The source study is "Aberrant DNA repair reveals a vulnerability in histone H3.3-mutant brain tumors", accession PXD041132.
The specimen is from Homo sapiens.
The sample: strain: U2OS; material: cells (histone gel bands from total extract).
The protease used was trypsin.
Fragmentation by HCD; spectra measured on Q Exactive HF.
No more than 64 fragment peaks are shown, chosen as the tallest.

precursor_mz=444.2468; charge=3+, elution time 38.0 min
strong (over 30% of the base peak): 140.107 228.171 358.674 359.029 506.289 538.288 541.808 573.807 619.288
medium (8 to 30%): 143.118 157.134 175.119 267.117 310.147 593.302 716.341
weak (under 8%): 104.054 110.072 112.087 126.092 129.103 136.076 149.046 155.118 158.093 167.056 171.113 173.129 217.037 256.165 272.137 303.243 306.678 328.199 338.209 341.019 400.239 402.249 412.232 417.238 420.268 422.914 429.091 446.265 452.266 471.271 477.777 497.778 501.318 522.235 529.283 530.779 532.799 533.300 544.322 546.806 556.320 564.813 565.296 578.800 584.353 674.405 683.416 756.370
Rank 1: K[+56.0262]AGDRVM[+15.9949]VLNR
Confidence: probable, 90%
Also possible: none close
PTMs: propionylation on K1 and oxidation on M7
Monoisotopic mass: 1329.7187 Da
Error: -0.1 ppm
Share of listed intensity explained: 46%
From protein: Synaptic vesicle membrane protein VAT-1 homolog (VAT1, Q99536)
Location: 129-139
Protein's organism: Homo sapiens
Observed mass: 1329.719 Da
Peak assignments:
541.808: y10-CH4SO^2
573.807: y10^2
506.289: y9-CH4SO^2
538.288: y9^2
228.171: a2
175.119: y1
157.134: a1
422.914: prec-CH4SO^3
420.268: y7-CH4SO^2
452.266: y7^2
256.165: b2
501.318: y4
584.353: y5-CH4SO
104.054: immonium M
402.249: y3
565.296: y10-NH3^2
578.800: b10^2
158.093: y1-NH3
529.283: y9-H2O^2
272.137: y2-NH3
112.087: immonium R-NH3